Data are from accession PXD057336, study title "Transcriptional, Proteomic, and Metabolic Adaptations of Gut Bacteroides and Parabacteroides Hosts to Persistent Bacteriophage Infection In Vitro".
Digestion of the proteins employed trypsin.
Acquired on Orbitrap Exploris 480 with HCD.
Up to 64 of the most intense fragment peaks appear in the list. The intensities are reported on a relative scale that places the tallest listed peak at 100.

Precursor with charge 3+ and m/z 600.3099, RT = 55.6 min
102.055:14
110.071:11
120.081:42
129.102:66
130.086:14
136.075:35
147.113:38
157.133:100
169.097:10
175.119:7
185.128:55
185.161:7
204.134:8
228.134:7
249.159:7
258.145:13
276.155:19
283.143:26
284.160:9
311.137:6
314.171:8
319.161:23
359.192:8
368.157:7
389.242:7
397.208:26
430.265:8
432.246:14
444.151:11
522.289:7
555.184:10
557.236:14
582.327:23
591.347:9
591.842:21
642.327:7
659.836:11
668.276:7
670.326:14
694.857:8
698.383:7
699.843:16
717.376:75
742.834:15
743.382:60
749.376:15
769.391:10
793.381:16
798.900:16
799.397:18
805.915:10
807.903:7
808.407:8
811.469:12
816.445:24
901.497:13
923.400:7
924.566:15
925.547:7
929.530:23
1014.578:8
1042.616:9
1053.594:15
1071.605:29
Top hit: AIEPGC[Carbamidomethyl]EIIVPSKEEK
Reliability: 0.99
Other possibilities: none in contention
Modifications: carbamidomethylation on C6
Monoisotopic mass: 1797.9183 Da
Error: -5.8 ppm
Bond coverage: 9 of 15
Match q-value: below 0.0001
Observed mass: 1797.908 Da
Interpreted peaks:
Imm-E: 102.055
y(1)-H2O: 129.102
y(1)-NH3: 130.086
y(1): 147.113
a(2): 157.133
b(2): 185.128
y(2)-H2O: 258.145
y(2): 276.155
internal VPS: 284.160
b(3): 314.171
y(6)²⁺: 359.192
internal IEPG: 397.208
internal EPGC[Carbamidomethyl]: 444.151
internal PGC[Carbamidomethyl]EI: 557.236
internal PGC[Carbamidomethyl]EII: 670.326
y(12)²⁺: 694.857
y(6): 717.376
y(13)²⁺: 743.382
y(14)-H2O²⁺: 798.900
y(14)-NH3²⁺: 799.397
y(14)²⁺: 807.903
y(14)²⁺ iso1: 808.407
y(7): 816.445
y(8): 929.530
y(9): 1042.616
Another precursor seems to contribute: KGLGVNELLEK, 2+, precursor 600.35. Ions: y(3) 389.242, b(7) 698.383, b(8) 811.469, y(8) 901.497, y(9) 1014.578, b(10) 1053.594, y(10) 1071.605